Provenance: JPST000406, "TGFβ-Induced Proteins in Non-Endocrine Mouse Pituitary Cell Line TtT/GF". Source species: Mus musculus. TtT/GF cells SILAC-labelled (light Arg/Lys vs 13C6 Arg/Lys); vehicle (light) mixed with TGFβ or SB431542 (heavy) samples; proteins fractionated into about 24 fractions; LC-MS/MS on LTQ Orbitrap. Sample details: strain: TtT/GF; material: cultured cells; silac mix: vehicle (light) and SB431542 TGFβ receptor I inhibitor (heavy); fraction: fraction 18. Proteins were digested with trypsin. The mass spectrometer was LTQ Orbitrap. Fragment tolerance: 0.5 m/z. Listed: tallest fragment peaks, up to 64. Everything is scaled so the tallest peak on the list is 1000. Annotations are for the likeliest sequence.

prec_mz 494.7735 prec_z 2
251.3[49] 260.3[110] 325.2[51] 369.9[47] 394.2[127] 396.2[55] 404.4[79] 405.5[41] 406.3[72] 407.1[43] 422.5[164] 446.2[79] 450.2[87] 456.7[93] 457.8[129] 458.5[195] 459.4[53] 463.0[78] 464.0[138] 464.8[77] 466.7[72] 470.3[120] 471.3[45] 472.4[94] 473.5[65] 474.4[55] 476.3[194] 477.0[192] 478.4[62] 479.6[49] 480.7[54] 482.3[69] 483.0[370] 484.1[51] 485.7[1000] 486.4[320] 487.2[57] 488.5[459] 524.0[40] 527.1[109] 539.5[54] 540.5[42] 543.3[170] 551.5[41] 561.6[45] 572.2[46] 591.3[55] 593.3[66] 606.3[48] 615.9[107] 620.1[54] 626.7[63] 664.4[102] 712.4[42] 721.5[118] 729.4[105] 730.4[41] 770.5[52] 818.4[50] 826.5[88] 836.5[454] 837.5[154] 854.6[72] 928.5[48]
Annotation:
precursor-H2O++: 485.7
b7: 836.5
y5: 543.3
b7 iso1: 837.5
b6: 721.5
b2: 260.3
y6: 729.4
b5: 664.4
y7: 826.5
y4: 396.2
y3: 325.2
b7-H2O: 818.4
y6-NH3: 712.4
y6 iso1: 730.4
First choice: R(+6.02)PWFAGDK(+6.02)
How sure: high, 99%
Alternatives: n/a
Mods: a heavy SILAC label on R1 and a heavy SILAC label on K8
Chemical formula: C34[13C]12H65N13O11
Monoisotopic mass: 987.5329 Da
Bond coverage: 7 of 7
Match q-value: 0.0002
Precursor neutral mass: 987.532 Da
Order not shown by the fragments: none